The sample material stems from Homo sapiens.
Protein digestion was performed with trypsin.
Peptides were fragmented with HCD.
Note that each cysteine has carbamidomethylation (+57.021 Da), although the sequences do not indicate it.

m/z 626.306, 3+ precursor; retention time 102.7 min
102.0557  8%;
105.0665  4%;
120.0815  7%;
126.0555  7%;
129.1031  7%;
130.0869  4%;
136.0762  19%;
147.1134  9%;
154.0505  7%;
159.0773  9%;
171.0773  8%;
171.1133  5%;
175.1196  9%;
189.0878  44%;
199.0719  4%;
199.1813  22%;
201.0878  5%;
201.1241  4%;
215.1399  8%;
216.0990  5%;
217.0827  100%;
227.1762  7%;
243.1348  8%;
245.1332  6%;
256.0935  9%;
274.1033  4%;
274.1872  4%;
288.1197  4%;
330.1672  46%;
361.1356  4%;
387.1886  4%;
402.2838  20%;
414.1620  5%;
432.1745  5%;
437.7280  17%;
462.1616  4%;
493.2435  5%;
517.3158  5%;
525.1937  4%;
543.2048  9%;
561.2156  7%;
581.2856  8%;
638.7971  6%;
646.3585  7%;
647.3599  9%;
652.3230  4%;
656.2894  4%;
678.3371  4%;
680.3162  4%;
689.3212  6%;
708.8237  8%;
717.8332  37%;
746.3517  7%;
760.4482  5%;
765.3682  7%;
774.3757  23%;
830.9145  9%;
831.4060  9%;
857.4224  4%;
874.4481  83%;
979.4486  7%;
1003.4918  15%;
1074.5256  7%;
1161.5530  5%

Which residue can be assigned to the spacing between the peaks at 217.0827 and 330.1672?
Peak-to-peak difference 113.0845; matches leucine or isoleucine (L/I), residue mass 113.0841.

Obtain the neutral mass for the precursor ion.
Subtract 1.00728 from the m/z and multiply the result by 3: 1875.896 Da.

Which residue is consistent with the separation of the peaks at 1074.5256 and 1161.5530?
Taking the difference yields 87.0274, in agreement with serine (S), residue mass 87.0320.

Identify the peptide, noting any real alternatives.
SELLGTDSAEPEMDVRK
Confidence: confident, 99%
Next best: none in contention

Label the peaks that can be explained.
ion	m/z
Imm-E	102.0557
y1-H2O	129.1031
y1-NH3	130.0869
y1	147.1134
internal GT	159.0773
internal LG	171.1133
a2	189.0878
b2-H2O	199.0719
internal LL-CO	199.1813
internal AE	201.0878
internal EL-CO	215.1399
b2	217.0827
internal LL	227.1762
internal EL	243.1348
internal GTD-H2O	256.0935
internal GTD	274.1033
internal SAE	288.1197
b3	330.1672
internal GTDS	361.1356
internal LGTD	387.1886
y3	402.2838
y7++	437.7280
y8-H2O++	493.2435
y4	517.3158
y10++	581.2856
y11++	638.7971
y12-H2O++	680.3162
y12++	689.3212
y13-H2O++	708.8237
y13++	717.8332
y14-H2O++	765.3682
y14++	774.3757
y15++	830.9145
y7-NH3	857.4224
y7	874.4481
y8	1003.4918
y9	1074.5256
y10	1161.5530

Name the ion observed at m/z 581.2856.
m/z 581.2856: y10++, the last 10 residues (SAEPEMDVRK), charge 2+.

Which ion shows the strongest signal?
It is b2 at m/z 217.0827: the first 2 residues (SE), charge 1+.

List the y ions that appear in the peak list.
y1, y3, y4, y7, y8, y9, y10, y11, y12, y13, y14 and y15.